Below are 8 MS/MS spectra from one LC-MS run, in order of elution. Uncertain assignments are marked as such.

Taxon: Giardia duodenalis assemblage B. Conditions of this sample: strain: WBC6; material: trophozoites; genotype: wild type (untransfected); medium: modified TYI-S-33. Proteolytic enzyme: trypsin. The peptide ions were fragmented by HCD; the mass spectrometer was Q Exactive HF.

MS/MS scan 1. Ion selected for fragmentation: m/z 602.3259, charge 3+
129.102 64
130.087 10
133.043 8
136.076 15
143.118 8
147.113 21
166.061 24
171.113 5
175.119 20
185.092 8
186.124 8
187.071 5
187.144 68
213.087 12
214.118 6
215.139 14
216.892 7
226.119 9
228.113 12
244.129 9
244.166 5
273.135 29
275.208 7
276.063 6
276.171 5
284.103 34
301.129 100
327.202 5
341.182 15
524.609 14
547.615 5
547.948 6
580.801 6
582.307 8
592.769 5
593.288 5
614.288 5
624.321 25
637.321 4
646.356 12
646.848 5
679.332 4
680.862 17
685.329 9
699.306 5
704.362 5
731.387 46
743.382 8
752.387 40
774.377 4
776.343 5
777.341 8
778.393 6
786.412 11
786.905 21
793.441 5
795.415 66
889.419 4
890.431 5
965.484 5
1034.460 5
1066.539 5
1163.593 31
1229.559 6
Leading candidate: TLQTISSERENELKR isolated at M+1
How sure: 90%
Bond coverage: 6 of 14
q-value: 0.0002
Observed mass: 1803.956 Da (M+1 peak)
What each peak is:
129.102 64 unknown
130.087 10 unknown
133.043 8 unknown
136.076 15 unknown
143.118 8 unknown
147.113 21 unknown
166.061 24 unknown
171.113 5 unknown
175.119 20 y(1)
185.092 8 unknown
186.124 8 unknown
187.071 5 unknown
187.144 68 a(2)
213.087 12 unknown
214.118 6 unknown
215.139 14 b(2)
216.892 7 unknown
226.119 9 unknown
228.113 12 unknown
244.129 9 unknown
244.166 5 unknown
273.135 29 unknown
275.208 7 unknown
276.063 6 unknown
276.171 5 unknown
284.103 34 unknown
301.129 100 unknown
327.202 5 unknown
341.182 15 unknown
524.609 14 unknown
547.615 5 unknown
547.948 6 unknown
580.801 6 y(9)^2
582.307 8 unknown
592.769 5 unknown
593.288 5 unknown
614.288 5 unknown
624.321 25 y(10)^2
637.321 4 unknown
646.356 12 unknown
646.848 5 unknown
679.332 4 unknown
680.862 17 y(11)^2
685.329 9 unknown
699.306 5 unknown
704.362 5 unknown
731.387 46 b(7)
743.382 8 unknown
752.387 40 unknown
774.377 4 unknown
776.343 5 unknown
777.341 8 unknown
778.393 6 unknown
786.412 11 y(13)-18^2
786.905 21 y(13)-17^2
793.441 5 unknown
795.415 66 y(13)^2
889.419 4 unknown
890.431 5 unknown
965.484 5 unknown
1034.460 5 unknown
1066.539 5 unknown
1163.593 31 unknown
1229.559 6 unknown

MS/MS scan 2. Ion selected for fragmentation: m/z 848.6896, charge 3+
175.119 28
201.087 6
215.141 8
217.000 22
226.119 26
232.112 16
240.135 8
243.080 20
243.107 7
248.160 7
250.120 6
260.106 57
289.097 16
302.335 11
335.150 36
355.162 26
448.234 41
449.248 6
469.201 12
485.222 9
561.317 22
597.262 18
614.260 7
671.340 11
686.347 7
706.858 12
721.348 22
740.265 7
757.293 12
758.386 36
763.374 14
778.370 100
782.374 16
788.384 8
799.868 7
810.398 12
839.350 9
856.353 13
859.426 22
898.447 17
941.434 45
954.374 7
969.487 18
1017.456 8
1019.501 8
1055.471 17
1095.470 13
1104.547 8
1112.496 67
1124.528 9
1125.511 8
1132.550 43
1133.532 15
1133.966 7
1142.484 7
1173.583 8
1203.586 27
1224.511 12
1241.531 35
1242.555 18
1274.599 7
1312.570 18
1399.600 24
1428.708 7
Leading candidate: VC[Carbamidomethyl]PQENQC[Carbamidomethyl]QSAEGNYGC[Carbamidomethyl]ILC[Carbamidomethyl]R isolated at M+1
How sure: 99%
Bond coverage: 15 of 20
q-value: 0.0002
Observed mass: 2543.047 Da (M+1 peak)
What each peak is:
175.119 28 y(1)
201.087 6 internal AE
215.141 8 unknown
217.000 22 unknown
226.119 26 internal PQ
232.112 16 a(2)
240.135 8 unknown
243.080 20 unknown
243.107 7 internal NQ
248.160 7 unknown
250.120 6 unknown
260.106 57 b(2)
289.097 16 internal QC[Carbamidomethyl]
302.335 11 unknown
335.150 36 y(2)
355.162 26 internal PQE
448.234 41 y(3)
449.248 6 unknown
469.201 12 internal PQEN
485.222 9 b(4)
561.317 22 y(4)
597.262 18 internal PQENQ
614.260 7 b(5)
671.340 11 unknown
686.347 7 unknown
706.858 12 unknown
721.348 22 y(5)
740.265 7 unknown
757.293 12 internal PQENQC[Carbamidomethyl]
758.386 36 unknown
763.374 14 unknown
778.370 100 y(6)
782.374 16 unknown
788.384 8 unknown
799.868 7 unknown
810.398 12 unknown
839.350 9 unknown
856.353 13 unknown
859.426 22 unknown
898.447 17 unknown
941.434 45 y(7)
954.374 7 unknown
969.487 18 unknown
1017.456 8 unknown
1019.501 8 unknown
1055.471 17 y(8)
1095.470 13 y(9)-17
1104.547 8 unknown
1112.496 67 y(9)
1124.528 9 unknown
1125.511 8 unknown
1132.550 43 unknown
1133.532 15 unknown
1133.966 7 y(19)-17^2
1142.484 7 y(19)^2
1173.583 8 unknown
1203.586 27 unknown
1224.511 12 y(10)-17
1241.531 35 y(10)
1242.555 18 unknown
1274.599 7 unknown
1312.570 18 y(11)
1399.600 24 y(12)
1428.708 7 unknown

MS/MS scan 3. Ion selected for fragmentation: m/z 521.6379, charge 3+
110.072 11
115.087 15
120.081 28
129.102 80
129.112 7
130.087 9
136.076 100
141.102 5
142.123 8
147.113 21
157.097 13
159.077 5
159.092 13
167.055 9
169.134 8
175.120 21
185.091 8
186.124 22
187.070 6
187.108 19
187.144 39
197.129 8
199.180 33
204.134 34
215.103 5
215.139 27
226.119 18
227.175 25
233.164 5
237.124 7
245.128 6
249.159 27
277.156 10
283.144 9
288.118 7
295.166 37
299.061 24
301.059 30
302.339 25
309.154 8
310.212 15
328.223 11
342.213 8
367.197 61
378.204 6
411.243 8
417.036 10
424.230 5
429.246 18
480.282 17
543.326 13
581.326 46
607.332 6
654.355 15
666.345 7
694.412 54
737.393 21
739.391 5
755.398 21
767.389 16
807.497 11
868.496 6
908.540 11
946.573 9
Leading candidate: GKGVSPQTILTIYGK isolated at M+1
How sure: 99%
Bond coverage: 11 of 14
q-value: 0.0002
Observed mass: 1561.892 Da (M+1 peak)
What each peak is:
110.072 11 unknown
115.087 15 unknown
120.081 28 unknown
129.102 80 y(1)-18
129.112 7 unknown
130.087 9 y(1)-17
136.076 100 Imm-Y
141.102 5 unknown
142.123 8 unknown
147.113 21 y(1)
157.097 13 internal GV
159.077 5 unknown
159.092 13 unknown
167.055 9 unknown
169.134 8 unknown
175.120 21 unknown
185.091 8 internal SP
186.124 22 b(2)
187.070 6 unknown
187.108 19 y(2)-17
187.144 39 internal TI-28
197.129 8 internal TI-18
199.180 33 internal IL-28
204.134 34 y(2)
215.103 5 unknown
215.139 27 internal TI
226.119 18 b(3)-17
227.175 25 internal IL
233.164 5 unknown
237.124 7 unknown
245.128 6 unknown
249.159 27 internal IY-28
277.156 10 internal IY
283.144 9 unknown
288.118 7 unknown
295.166 37 unknown
299.061 24 unknown
301.059 30 unknown
302.339 25 unknown
309.154 8 unknown
310.212 15 internal TIL-18
328.223 11 internal TIL
342.213 8 b(4)
367.197 61 y(3)
378.204 6 b(8)^2
411.243 8 unknown
417.036 10 unknown
424.230 5 unknown
429.246 18 b(5)
480.282 17 y(4)
543.326 13 unknown
581.326 46 y(5)
607.332 6 unknown
654.355 15 b(7)
666.345 7 unknown
694.412 54 y(6)
737.393 21 b(8)-18
739.391 5 unknown
755.398 21 b(8)
767.389 16 unknown
807.497 11 y(7)
868.496 6 b(9)
908.540 11 y(8)
946.573 9 unknown

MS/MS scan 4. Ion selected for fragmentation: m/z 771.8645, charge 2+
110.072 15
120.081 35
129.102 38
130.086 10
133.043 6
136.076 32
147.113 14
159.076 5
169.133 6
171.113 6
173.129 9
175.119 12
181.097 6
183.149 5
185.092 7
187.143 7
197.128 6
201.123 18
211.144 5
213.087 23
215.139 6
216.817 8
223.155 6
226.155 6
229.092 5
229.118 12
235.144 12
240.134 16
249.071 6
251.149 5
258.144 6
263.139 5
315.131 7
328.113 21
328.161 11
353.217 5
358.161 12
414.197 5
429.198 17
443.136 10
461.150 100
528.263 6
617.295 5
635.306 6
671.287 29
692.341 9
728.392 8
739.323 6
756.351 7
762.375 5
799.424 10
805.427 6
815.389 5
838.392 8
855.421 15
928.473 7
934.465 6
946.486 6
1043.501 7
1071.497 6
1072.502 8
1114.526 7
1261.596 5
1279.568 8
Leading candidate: VYTDEELGSMLER isolated at M+1
How sure: 85%
Bond coverage: 5 of 12
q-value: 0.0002
Observed mass: 1541.714 Da (M+1 peak)
What each peak is:
110.072 15 unknown
120.081 35 unknown
129.102 38 unknown
130.086 10 unknown
133.043 6 unknown
136.076 32 Imm-Y
147.113 14 unknown
159.076 5 unknown
169.133 6 unknown
171.113 6 unknown
173.129 9 unknown
175.119 12 y(1)
181.097 6 unknown
183.149 5 unknown
185.092 7 unknown
187.143 7 unknown
197.128 6 unknown
201.123 18 unknown
211.144 5 unknown
213.087 23 unknown
215.139 6 unknown
216.817 8 unknown
223.155 6 unknown
226.155 6 unknown
229.092 5 unknown
229.118 12 unknown
235.144 12 a(2)
240.134 16 unknown
249.071 6 unknown
251.149 5 unknown
258.144 6 unknown
263.139 5 b(2)
315.131 7 unknown
328.113 21 unknown
328.161 11 unknown
353.217 5 unknown
358.161 12 unknown
414.197 5 unknown
429.198 17 unknown
443.136 10 unknown
461.150 100 unknown
528.263 6 unknown
617.295 5 unknown
635.306 6 unknown
671.287 29 unknown
692.341 9 y(6)
728.392 8 unknown
739.323 6 unknown
756.351 7 unknown
762.375 5 unknown
799.424 10 unknown
805.427 6 y(7)
815.389 5 unknown
838.392 8 unknown
855.421 15 unknown
928.473 7 unknown
934.465 6 y(8)
946.486 6 unknown
1043.501 7 unknown
1071.497 6 unknown
1072.502 8 unknown
1114.526 7 unknown
1261.596 5 unknown
1279.568 8 y(11)

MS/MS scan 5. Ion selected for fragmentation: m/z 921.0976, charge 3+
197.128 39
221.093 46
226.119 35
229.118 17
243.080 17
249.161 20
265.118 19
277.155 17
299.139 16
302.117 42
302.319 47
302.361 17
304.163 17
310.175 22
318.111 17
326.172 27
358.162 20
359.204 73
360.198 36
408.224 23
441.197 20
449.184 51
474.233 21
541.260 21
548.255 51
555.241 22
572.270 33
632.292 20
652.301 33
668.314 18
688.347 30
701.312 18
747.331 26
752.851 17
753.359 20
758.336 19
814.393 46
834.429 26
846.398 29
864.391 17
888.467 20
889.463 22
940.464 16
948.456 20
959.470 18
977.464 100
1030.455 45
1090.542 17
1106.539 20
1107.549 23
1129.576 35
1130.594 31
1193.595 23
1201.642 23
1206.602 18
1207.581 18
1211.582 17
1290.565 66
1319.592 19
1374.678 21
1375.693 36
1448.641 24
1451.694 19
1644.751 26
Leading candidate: EMGFPVYYEPVEDNIYLEDFYK isolated at M+1
How sure: 90%
Bond coverage: 8 of 21
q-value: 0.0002
Observed mass: 2760.271 Da (M+1 peak)
What each peak is:
197.128 39 unknown
221.093 46 unknown
226.119 35 unknown
229.118 17 unknown
243.080 17 b(2)-18
249.161 20 unknown
265.118 19 unknown
277.155 17 unknown
299.139 16 unknown
302.117 42 unknown
302.319 47 unknown
302.361 17 unknown
304.163 17 unknown
310.175 22 y(2)
318.111 17 b(3)
326.172 27 internal EPV
358.162 20 internal LED
359.204 73 unknown
360.198 36 unknown
408.224 23 unknown
441.197 20 internal PVED
449.184 51 unknown
474.233 21 unknown
541.260 21 unknown
548.255 51 unknown
555.241 22 y(4)-17
572.270 33 y(4)
632.292 20 unknown
652.301 33 unknown
668.314 18 unknown
688.347 30 unknown
701.312 18 y(5)
747.331 26 unknown
752.851 17 unknown
753.359 20 unknown
758.336 19 unknown
814.393 46 y(6)
834.429 26 unknown
846.398 29 unknown
864.391 17 unknown
888.467 20 unknown
889.463 22 unknown
940.464 16 unknown
948.456 20 unknown
959.470 18 unknown
977.464 100 y(7)
1030.455 45 unknown
1090.542 17 y(8)
1106.539 20 unknown
1107.549 23 unknown
1129.576 35 unknown
1130.594 31 unknown
1193.595 23 unknown
1201.642 23 unknown
1206.602 18 unknown
1207.581 18 unknown
1211.582 17 unknown
1290.565 66 unknown
1319.592 19 unknown
1374.678 21 unknown
1375.693 36 unknown
1448.641 24 y(11)
1451.694 19 unknown
1644.751 26 unknown

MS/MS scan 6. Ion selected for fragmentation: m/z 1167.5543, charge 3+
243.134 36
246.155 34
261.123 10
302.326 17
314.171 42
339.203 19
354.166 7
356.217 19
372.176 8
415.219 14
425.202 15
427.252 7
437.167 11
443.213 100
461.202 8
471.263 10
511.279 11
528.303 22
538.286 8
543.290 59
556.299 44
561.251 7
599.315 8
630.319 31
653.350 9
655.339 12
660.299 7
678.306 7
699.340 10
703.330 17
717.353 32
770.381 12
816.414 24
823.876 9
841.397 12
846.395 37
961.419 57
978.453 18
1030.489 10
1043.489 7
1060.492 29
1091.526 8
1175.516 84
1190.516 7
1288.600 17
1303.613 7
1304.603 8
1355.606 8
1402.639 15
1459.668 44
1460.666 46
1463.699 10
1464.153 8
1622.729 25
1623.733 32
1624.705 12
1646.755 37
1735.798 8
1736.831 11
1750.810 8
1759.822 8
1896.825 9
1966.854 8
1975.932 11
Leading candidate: AVYGTDAINNC[Carbamidomethyl]VFVTDLPEEAELHADFWFR isolated at M+1
How sure: 55%
Alternatives: AVYGTDAINN[Deamidated]C[Carbamidomethyl]VFVTDLPEEAELHADFWFR [15%]; AVYGTDAIN[Deamidated]NC[Carbamidomethyl]VFVTDLPEEAELHADFWFR [15%]
Observed mass: 3499.641 Da (M+1 peak)
What each peak is under the best match:
243.134 36 unknown
246.155 34 unknown
261.123 10 unknown
302.326 17 unknown
314.171 42 unknown
339.203 19 unknown
354.166 7 unknown
356.217 19 unknown
372.176 8 unknown
415.219 14 unknown
425.202 15 unknown
427.252 7 unknown
437.167 11 unknown
443.213 100 unknown
461.202 8 unknown
471.263 10 unknown
511.279 11 unknown
528.303 22 unknown
538.286 8 unknown
543.290 59 unknown
556.299 44 unknown
561.251 7 unknown
599.315 8 unknown
630.319 31 unknown
653.350 9 unknown
655.339 12 y(4)
660.299 7 b(7)-18
678.306 7 b(7)
699.340 10 unknown
703.330 17 unknown
717.353 32 unknown
770.381 12 unknown
816.414 24 unknown
823.876 9 y(13)^2
841.397 12 y(6)
846.395 37 unknown
961.419 57 y(7)-17
978.453 18 y(7)
1030.489 10 unknown
1043.489 7 unknown
1060.492 29 unknown
1091.526 8 y(8)
1175.516 84 unknown
1190.516 7 unknown
1288.600 17 unknown
1303.613 7 unknown
1304.603 8 unknown
1355.606 8 unknown
1402.639 15 y(11)-18
1459.668 44 unknown
1460.666 46 unknown
1463.699 10 unknown
1464.153 8 unknown
1622.729 25 unknown
1623.733 32 unknown
1624.705 12 unknown
1646.755 37 y(13)
1735.798 8 unknown
1736.831 11 unknown
1750.810 8 unknown
1759.822 8 y(14)
1896.825 9 unknown
1966.854 8 unknown
1975.932 11 y(16)

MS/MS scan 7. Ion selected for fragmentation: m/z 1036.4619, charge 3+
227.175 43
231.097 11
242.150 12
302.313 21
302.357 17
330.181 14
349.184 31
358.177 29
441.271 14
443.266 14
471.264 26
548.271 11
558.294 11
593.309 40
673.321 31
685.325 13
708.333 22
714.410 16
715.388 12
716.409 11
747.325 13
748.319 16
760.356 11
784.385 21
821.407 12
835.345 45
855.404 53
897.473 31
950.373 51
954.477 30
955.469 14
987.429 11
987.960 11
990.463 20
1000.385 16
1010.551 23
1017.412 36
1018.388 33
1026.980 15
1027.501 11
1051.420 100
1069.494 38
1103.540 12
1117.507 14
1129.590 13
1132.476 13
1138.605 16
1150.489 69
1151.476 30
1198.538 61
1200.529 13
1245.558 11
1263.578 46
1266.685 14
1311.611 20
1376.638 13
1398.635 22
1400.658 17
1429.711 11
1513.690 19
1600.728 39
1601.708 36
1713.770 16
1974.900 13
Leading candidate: QC[Carbamidomethyl]KEEAASMPPYISDSIEDVFDMLSSR isolated at M+2
How sure: 90%
Bond coverage: 13 of 26
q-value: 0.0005
Observed mass: 3106.364 Da (M+2 peak)
What each peak is:
227.175 43 unknown
231.097 11 unknown
242.150 12 unknown
302.313 21 unknown
302.357 17 unknown
330.181 14 unknown
349.184 31 y(3)
358.177 29 internal PPY
441.271 14 unknown
443.266 14 unknown
471.264 26 unknown
548.271 11 unknown
558.294 11 internal PPYIS
593.309 40 y(5)
673.321 31 internal PPYISD
685.325 13 unknown
708.333 22 y(6)
714.410 16 unknown
715.388 12 unknown
716.409 11 unknown
747.325 13 unknown
748.319 16 unknown
760.356 11 unknown
784.385 21 unknown
821.407 12 unknown
835.345 45 unknown
855.404 53 y(7)
897.473 31 unknown
950.373 51 unknown
954.477 30 y(8)
955.469 14 unknown
987.429 11 unknown
987.960 11 unknown
990.463 20 unknown
1000.385 16 unknown
1010.551 23 unknown
1017.412 36 b(9)-18
1018.388 33 b(9)-17
1026.980 15 y(18)-18^2
1027.501 11 unknown
1051.420 100 unknown
1069.494 38 y(9)
1103.540 12 unknown
1117.507 14 unknown
1129.590 13 unknown
1132.476 13 b(10)
1138.605 16 unknown
1150.489 69 unknown
1151.476 30 unknown
1198.538 61 y(10)
1200.529 13 unknown
1245.558 11 unknown
1263.578 46 unknown
1266.685 14 unknown
1311.611 20 y(11)
1376.638 13 unknown
1398.635 22 y(12)
1400.658 17 y(25)-17^2
1429.711 11 unknown
1513.690 19 y(13)
1600.728 39 y(14)
1601.708 36 unknown
1713.770 16 y(15)
1974.900 13 unknown

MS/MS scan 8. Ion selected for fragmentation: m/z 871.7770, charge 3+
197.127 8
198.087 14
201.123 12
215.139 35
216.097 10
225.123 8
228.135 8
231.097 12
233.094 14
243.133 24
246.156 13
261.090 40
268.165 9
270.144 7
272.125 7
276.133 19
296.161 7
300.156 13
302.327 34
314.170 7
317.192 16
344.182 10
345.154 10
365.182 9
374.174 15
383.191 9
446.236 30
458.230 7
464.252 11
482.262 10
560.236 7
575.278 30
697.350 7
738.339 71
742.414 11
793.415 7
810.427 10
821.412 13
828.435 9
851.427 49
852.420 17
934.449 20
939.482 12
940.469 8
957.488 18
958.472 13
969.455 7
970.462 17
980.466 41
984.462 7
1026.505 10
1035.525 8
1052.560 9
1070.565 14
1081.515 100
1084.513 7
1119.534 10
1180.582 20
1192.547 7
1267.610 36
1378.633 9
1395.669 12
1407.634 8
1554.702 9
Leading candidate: ELASVNTLELFQSVTELYEEAAR isolated at M+1
How sure: 65%
Alternatives: ELASVNTIELFQSVTELYEEAAR isolated at M+1 [30%]
Observed mass: 2612.309 Da (M+1 peak)
What each peak is under the best match:
197.127 8 unknown
198.087 14 internal NT-18
201.123 12 internal VT
215.139 35 a(2)
216.097 10 internal NT
225.123 8 b(2)-18
228.135 8 unknown
231.097 12 internal TE
233.094 14 unknown
243.133 24 b(2)
246.156 13 y(2)
261.090 40 unknown
268.165 9 unknown
270.144 7 unknown
272.125 7 internal EAA
276.133 19 internal FQ
296.161 7 b(3)-18
300.156 13 unknown
302.327 34 unknown
314.170 7 b(3)
317.192 16 y(3)
344.182 10 internal TLE
345.154 10 unknown
365.182 9 unknown
374.174 15 unknown
383.191 9 b(4)-18
446.236 30 y(4)
458.230 7 unknown
464.252 11 unknown
482.262 10 b(5)-18
560.236 7 unknown
575.278 30 y(5)
697.350 7 b(7)-18
738.339 71 y(6)
742.414 11 unknown
793.415 7 unknown
810.427 10 b(8)-18
821.412 13 unknown
828.435 9 b(8)
851.427 49 y(7)
852.420 17 unknown
934.449 20 unknown
939.482 12 b(9)-18
940.469 8 b(9)-17
957.488 18 b(9)
958.472 13 unknown
969.455 7 unknown
970.462 17 unknown
980.466 41 y(8)
984.462 7 unknown
1026.505 10 unknown
1035.525 8 unknown
1052.560 9 b(10)-18
1070.565 14 b(10)
1081.515 100 y(9)
1084.513 7 unknown
1119.534 10 unknown
1180.582 20 y(10)
1192.547 7 unknown
1267.610 36 y(11)
1378.633 9 y(12)-17
1395.669 12 y(12)
1407.634 8 unknown
1554.702 9 unknown